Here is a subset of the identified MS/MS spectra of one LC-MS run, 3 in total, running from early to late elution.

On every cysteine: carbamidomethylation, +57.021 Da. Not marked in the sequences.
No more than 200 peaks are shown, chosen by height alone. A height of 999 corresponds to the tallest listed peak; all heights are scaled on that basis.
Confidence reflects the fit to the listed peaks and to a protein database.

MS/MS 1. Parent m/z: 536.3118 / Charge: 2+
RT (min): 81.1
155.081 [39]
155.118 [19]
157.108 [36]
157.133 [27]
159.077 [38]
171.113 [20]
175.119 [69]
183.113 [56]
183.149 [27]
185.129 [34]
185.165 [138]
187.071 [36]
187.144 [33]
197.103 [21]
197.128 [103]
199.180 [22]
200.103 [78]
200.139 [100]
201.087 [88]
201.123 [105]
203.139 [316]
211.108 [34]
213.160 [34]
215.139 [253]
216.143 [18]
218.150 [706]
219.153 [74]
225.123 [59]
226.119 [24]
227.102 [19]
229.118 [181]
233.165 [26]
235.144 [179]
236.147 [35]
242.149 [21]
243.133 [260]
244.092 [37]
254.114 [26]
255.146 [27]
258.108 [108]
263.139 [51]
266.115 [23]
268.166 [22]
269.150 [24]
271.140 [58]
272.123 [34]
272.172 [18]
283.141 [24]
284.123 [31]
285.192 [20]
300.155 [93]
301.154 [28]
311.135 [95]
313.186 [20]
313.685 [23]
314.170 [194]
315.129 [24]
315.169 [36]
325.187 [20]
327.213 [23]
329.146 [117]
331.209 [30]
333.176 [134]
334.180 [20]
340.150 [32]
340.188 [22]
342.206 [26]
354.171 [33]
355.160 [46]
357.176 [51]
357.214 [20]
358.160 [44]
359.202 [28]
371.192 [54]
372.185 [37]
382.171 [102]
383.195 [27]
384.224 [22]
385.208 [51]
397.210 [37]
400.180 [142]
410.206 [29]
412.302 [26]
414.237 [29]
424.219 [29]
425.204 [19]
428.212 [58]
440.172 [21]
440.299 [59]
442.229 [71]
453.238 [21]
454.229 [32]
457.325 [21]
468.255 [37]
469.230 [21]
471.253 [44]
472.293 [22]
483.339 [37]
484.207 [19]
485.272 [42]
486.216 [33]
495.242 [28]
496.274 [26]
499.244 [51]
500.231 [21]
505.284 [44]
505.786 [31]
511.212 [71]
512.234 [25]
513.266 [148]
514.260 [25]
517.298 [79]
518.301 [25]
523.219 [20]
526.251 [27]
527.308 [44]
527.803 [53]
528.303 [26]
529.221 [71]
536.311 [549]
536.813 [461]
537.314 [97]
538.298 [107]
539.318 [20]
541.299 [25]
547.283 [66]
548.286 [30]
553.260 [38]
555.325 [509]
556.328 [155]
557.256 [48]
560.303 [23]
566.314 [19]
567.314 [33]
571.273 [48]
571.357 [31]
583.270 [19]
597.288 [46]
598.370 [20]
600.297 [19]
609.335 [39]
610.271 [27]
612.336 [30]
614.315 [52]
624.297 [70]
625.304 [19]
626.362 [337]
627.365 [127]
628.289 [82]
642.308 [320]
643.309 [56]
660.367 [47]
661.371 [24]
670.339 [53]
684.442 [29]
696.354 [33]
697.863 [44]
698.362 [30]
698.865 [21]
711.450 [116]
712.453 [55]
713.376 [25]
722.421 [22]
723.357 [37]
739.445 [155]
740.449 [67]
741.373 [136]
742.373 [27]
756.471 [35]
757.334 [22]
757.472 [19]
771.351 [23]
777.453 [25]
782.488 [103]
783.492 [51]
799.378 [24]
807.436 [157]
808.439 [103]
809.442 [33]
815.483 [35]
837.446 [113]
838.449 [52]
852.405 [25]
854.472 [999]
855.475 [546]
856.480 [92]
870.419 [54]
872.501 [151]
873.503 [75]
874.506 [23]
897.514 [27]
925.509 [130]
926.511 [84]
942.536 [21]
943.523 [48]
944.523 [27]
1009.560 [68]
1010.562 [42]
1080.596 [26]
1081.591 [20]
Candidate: RGLLDALDAK [very strong]
Modified residues: none
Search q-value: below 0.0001
Measured neutral mass: 1070.609 Da
Residues whose order the peaks leave open: R1-L3
Identified fragments:
  854.472 b8
  218.150 y2
  536.311 precursor++
  855.475 b8 isotope
  555.325 b5
  536.813 precursor++ isotope
  626.362 b6
  556.328 b5 isotope
  739.445 b7
  333.176 y3
  925.509 b9
  627.365 b6 isotope
  711.450 a7
  837.446 b8-NH3
  538.298 b5-NH3
  201.123 y2-NH3
  200.139 y2-H2O
  537.314 precursor++ 2nd isotope
  300.155 int. LDA
  856.480 b8 2nd isotope
  926.511 b9 isotope
  517.298 y5
  219.153 y2 isotope
  740.449 b7 isotope
  440.299 b4
  712.453 a7 isotope
  371.192 int. ALDA
  527.803 precursor-NH3++
  838.449 b8-NH3 isotope
  614.315 y6-H2O
  527.308 precursor-H2O++
  609.335 b6-NH3
  315.169 y3-H2O
  897.514 a9
  412.302 a4
  528.303 precursor-NH3++ isotope
  518.301 y5 isotope
  327.213 b3
  313.685 b6++
  722.421 b7-NH3
  197.103 b2-NH3
  598.370 a6
  334.180 y3 isotope
Further peaks fit a co-eluting peptide: LEAAGAEVELA/2 at m/z 536.78, with y2 203.139, b2 243.133, b3 314.170, b4 385.208, b5 442.229, b6 513.266, b7 642.308, b8 741.373, b9 870.419

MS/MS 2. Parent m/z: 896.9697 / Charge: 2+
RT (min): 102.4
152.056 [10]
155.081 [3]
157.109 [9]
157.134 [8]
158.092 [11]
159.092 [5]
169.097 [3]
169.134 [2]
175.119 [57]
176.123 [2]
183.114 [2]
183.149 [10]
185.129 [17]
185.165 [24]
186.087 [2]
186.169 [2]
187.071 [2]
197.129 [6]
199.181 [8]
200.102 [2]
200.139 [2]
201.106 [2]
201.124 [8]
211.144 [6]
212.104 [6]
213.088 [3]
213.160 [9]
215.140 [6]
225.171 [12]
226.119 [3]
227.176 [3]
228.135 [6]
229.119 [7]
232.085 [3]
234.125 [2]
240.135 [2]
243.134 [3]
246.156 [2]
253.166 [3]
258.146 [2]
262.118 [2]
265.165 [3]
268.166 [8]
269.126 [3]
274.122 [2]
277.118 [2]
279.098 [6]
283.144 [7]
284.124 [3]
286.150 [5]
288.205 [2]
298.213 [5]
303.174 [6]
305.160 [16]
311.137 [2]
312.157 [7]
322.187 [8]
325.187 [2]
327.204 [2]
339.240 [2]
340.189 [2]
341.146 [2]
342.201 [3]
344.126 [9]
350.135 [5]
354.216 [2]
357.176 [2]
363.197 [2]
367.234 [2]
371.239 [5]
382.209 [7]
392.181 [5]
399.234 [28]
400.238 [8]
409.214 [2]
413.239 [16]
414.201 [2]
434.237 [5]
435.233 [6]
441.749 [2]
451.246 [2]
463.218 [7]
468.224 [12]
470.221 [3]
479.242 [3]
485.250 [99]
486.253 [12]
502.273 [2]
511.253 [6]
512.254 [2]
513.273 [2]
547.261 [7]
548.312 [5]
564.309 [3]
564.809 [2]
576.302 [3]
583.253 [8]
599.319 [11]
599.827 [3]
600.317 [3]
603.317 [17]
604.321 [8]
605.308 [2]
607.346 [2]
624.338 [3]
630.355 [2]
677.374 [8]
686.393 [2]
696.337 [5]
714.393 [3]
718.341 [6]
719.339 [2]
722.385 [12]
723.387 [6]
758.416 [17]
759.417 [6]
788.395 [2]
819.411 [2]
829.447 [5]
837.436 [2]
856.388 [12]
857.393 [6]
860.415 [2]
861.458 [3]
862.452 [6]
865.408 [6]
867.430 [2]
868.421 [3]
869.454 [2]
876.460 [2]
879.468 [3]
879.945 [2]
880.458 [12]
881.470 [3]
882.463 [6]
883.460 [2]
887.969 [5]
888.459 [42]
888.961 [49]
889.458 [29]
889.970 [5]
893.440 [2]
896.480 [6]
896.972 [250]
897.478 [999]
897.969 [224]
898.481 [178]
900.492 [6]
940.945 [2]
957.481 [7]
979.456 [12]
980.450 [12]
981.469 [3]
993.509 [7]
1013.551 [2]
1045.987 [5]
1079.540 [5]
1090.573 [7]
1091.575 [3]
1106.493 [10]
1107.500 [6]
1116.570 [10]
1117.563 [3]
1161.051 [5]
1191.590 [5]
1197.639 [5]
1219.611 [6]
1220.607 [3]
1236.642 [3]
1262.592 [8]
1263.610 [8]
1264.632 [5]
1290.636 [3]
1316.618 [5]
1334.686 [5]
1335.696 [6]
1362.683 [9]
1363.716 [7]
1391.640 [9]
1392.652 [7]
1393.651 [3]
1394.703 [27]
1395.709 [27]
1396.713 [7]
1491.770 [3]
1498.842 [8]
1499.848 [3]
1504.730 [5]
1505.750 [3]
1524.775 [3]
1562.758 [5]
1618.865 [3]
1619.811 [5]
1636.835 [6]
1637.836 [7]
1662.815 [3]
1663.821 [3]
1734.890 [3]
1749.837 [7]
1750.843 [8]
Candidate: RIEPAFSVSEFVQGAR [very strong]
Modified residues: none
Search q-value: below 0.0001
Measured neutral mass: 1791.925 Da
Residues whose order the peaks leave open: I2-E3, P4-F6, S7-V8, S9-E10
Identified fragments:
  896.972 precursor++
  175.119 y1
  888.961 precursor-NH3++ isotope
  888.459 precursor-NH3++
  889.458 precursor-NH3++ 2nd isotope
  399.234 b3
  1394.703 y13
  1395.709 y13 isotope
  158.092 y1-NH3
  1116.570 b10
  1362.683 b12
  157.109 y1-H2O
  1263.610 b11
  677.374 y6
  400.238 b3 isotope
  382.209 b3-NH3
  1396.713 y13 2nd isotope
  463.218 int. VSEF
  1637.836 y15 isotope
  1636.835 y15
  303.174 y3
  900.492 b8
  286.150 y3-NH3
  1079.540 y10
  1619.811 y15-NH3
  371.239 a3
  887.969 precursor-H2O++
  714.393 b6
  253.166 b2-NH3
  893.440 y8
  788.395 y7-H2O
  176.123 y1 isotope
  441.749 b8-H2O++
  513.273 y5-NH3
  246.156 y2
  686.393 a6
  414.201 y4-NH3
  605.308 y11-NH3++

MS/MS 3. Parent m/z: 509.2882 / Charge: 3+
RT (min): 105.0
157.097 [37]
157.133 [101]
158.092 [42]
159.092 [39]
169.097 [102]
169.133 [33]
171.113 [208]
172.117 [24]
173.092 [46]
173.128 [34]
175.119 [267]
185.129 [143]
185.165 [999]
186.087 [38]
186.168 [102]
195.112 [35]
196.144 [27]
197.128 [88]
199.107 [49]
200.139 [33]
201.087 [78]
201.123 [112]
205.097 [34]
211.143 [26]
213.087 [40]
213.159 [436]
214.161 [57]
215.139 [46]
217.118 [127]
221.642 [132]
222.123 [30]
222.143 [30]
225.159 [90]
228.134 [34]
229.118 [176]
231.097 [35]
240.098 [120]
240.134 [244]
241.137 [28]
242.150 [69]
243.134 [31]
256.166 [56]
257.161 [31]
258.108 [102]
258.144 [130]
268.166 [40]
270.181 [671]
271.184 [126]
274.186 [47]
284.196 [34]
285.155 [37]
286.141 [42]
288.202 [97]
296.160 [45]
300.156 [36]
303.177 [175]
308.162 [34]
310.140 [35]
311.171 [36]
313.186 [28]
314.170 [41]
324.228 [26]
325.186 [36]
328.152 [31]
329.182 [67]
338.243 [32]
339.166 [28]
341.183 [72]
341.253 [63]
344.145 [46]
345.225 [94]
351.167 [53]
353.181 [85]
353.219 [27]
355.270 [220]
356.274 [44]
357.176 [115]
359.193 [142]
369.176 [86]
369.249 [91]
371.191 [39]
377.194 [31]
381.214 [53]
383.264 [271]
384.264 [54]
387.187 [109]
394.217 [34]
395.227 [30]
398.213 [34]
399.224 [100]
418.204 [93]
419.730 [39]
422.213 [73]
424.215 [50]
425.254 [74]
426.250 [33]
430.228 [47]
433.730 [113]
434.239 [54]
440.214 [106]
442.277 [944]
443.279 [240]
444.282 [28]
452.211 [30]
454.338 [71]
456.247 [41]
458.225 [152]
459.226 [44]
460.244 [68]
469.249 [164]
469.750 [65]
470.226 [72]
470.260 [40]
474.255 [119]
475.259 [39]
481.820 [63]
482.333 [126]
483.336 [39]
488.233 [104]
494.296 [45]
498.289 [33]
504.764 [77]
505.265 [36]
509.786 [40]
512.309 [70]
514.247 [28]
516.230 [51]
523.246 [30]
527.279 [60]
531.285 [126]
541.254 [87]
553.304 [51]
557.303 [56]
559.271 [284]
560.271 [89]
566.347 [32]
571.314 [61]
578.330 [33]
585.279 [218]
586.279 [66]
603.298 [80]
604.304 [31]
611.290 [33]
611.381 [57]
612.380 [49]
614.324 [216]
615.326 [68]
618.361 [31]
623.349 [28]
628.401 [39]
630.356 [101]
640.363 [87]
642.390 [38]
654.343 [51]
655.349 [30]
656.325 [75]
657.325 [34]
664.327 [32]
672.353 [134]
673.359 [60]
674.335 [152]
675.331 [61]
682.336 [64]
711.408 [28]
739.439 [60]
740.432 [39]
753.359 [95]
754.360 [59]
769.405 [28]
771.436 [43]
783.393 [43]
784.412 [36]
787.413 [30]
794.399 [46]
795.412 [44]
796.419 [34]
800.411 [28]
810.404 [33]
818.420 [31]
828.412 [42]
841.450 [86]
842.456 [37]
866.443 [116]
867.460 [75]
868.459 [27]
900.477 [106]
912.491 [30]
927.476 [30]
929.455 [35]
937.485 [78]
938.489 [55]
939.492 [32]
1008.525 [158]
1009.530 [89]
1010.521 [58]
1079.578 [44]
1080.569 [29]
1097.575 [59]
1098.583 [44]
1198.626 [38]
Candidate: LVGLVEQLAEKETP [very strong]
Modified residues: none
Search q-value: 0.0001
Measured neutral mass: 1524.843 Da
Residues whose order the peaks leave open: L1-V2, K11-E12, T13-P14
Identified fragments:
  185.165 a2
  270.181 b3
  213.159 b2
  383.264 b4
  355.270 a4
  229.118 y4-NH3++
  674.335 y6
  458.225 int. AEKE
  359.193 int. KET
  217.118 y2
  271.184 b3 isotope
  482.333 b5
  474.255 y4
  357.176 int. VEQ
  387.187 int. EKE
  488.233 int. EKET
  186.168 a2 isotope
  399.224 int. GLVE
  369.249 int. VGLV
  369.176 int. EKE-H2O
  353.181 int. EQL-H2O
  603.298 y5
  656.325 y6-H2O
  341.183 int. KET-H2O
  454.338 a5
  329.182 int. AEK
  739.439 b7
  214.161 b2 isotope
  611.381 b6
  384.264 b4 isotope
  199.107 y2-H2O
  296.160 int. LAE-H2O
  459.226 int. AEKE isotope
  356.274 a4 isotope
  456.247 y4-H2O
  314.170 int. LAE
  470.260 int. LVEQ
  371.191 int. EQL
  483.336 b5 isotope
  475.259 y4 isotope
  311.171 int. AEK-H2O
  394.217 y7++
  657.325 y6-H2O isotope
  328.152 y3-H2O
  604.304 y5 isotope
  787.413 y7
  313.186 int. QLA
  769.405 y7-H2O
  514.247 y9-NH3++
  339.166 int. VEQ-H2O
Further peaks fit a co-eluting peptide: AAAAHYPALAALAGGIGDPAVR/4 at m/z 509.03, with y1 175.119, y2 274.186, b4 285.155, y3 345.225, b5 422.213, y4 442.277, y5 557.303, b6 585.279, y6 614.324, y9 841.450, y10 912.491, b10 937.485, b11 1008.525

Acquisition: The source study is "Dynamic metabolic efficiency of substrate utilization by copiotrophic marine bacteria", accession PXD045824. Organisms in this study: Alteromonas macleodii and Ruegeria pomeroyi DSS-3. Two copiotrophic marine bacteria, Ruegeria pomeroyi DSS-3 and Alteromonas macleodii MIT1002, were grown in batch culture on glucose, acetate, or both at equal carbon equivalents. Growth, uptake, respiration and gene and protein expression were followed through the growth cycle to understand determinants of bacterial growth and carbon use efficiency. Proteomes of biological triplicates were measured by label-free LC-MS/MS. The sample: strain: DSS-3; material: cells; medium: glucose + acetate. The sample was digested using trypsin. MS/MS acquired on Orbitrap Fusion.